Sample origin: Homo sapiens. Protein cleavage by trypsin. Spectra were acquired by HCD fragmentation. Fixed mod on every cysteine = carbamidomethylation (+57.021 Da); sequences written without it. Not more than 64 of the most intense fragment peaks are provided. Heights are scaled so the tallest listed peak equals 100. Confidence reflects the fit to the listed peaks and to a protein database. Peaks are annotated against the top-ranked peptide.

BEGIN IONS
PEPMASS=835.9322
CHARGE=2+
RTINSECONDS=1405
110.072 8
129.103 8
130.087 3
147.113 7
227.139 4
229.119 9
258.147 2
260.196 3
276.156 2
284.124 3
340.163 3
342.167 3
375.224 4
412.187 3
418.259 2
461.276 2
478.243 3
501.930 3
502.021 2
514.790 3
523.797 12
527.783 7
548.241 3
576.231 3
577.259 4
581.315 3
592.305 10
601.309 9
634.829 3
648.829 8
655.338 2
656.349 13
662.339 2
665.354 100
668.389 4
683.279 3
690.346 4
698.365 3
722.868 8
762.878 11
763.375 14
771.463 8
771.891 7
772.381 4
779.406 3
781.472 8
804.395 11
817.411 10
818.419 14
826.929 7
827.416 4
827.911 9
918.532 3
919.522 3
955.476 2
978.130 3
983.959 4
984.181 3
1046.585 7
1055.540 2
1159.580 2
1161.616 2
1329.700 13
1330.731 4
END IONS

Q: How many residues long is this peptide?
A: Residue count: 14.

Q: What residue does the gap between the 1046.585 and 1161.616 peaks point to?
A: The two peaks differ by 115.031; this matches aspartate (D), residue mass 115.027.

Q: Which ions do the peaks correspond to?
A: 147.113: y1 +K; 276.156: y2 +E; 375.224: y3 +V; 668.389: y5 +RH; 781.472: y6 +L; 918.532: y7 +H; 1046.585: y8 +Q; 523.797: y8^2+; 1161.616: y9 +D; 581.315: y9^2+; 1329.700: y11 +PA; 665.354: y11^2+; 722.868: y12^2+ +D; 779.406: y13^2+ +L; 227.139: b2 +[+42.0106]-AL; 342.167: b3 +D; 1159.580: b10; 648.829: b11^2+ +H; 698.365: b12^2+ +V; 762.878: b13^2+ +E; 129.103: y1-18; 130.087: y1-17; 258.147: y2-18; 514.790: y8-18^2+; 656.349: y11-18^2+; 826.929: precursor-18^2+; 827.416: precursor-17^2+; 229.119: int. LD; 284.124: int. DPA; 412.187: int. PADQ; 110.072: immonium H; 763.375: b13^2+ 13C

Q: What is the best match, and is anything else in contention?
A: [+42.0106]-ALDPADQHLRHVEK
Probability: 99%
Next best: none found

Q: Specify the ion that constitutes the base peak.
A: The peak at m/z 665.354 belongs to y11^2+, i.e. the last 11 residues (PADQHLRHVEK), charge 2+.

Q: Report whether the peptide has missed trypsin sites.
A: 1: after R10.